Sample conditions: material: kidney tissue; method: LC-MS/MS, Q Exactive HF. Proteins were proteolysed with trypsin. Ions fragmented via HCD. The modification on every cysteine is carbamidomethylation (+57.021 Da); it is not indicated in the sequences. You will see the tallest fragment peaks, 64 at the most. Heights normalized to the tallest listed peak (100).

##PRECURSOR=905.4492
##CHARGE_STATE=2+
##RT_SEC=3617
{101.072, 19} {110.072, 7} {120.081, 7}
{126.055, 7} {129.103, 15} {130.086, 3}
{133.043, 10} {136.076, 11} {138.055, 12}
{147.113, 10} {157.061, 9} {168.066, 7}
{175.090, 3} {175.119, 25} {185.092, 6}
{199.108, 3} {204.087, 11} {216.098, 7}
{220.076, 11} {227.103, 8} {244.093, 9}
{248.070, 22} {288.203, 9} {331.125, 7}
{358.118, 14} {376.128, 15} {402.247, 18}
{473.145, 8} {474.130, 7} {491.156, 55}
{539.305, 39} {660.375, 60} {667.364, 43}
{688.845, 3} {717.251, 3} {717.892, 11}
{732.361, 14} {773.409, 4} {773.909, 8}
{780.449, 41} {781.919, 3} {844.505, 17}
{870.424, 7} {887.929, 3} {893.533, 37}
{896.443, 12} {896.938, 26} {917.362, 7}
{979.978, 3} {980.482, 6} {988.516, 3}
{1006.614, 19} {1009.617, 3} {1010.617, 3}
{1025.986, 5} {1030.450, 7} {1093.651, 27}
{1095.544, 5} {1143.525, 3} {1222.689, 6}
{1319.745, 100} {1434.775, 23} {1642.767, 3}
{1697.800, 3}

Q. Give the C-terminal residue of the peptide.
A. R (arginine).

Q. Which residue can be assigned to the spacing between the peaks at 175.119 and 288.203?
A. That is a gap of 113.084, so it matches leucine or isoleucine (L/I) (residue mass 113.084).

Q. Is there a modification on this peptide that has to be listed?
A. No.

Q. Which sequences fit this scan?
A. {"CSQDPESLLLQHNLR": "99%"}

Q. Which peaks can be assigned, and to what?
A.
| m/z | ion |
|---|---|
| 175.12 | y1 |
| 288.20 | y2 |
| 402.25 | y3 |
| 539.31 | y4 |
| 667.36 | y5 |
| 780.45 | y6 |
| 893.53 | y7 |
| 1006.61 | y8 |
| 1093.65 | y9 |
| 1222.69 | y10 |
| 1319.75 | y11 |
| 660.38 | y11^2 |
| 1434.78 | y12 |
| 717.89 | y12^2 |
| 781.92 | y13^2 |
| 248.07 | b2 |
| 376.13 | b3 |
| 491.16 | b4 |
| 717.25 | b6 |
| 917.36 | b8 |
| 1030.45 | b9 |
| 773.41 | y13-17^2 |
| 358.12 | b3-18 |
| 473.15 | b4-18 |
| 474.13 | b4-17 |
| 133.04 | a1 |
| 220.08 | a2 |
| 896.44 | precursor-18^2 |
| 896.94 | precursor-17^2 |
| 199.11 | int PE-28 |
| 216.10 | int SQ |
| 227.10 | int PE |
| 244.09 | int QD |
| 331.13 | int SQD |
| 101.07 | immonium Q |
| 110.07 | immonium H |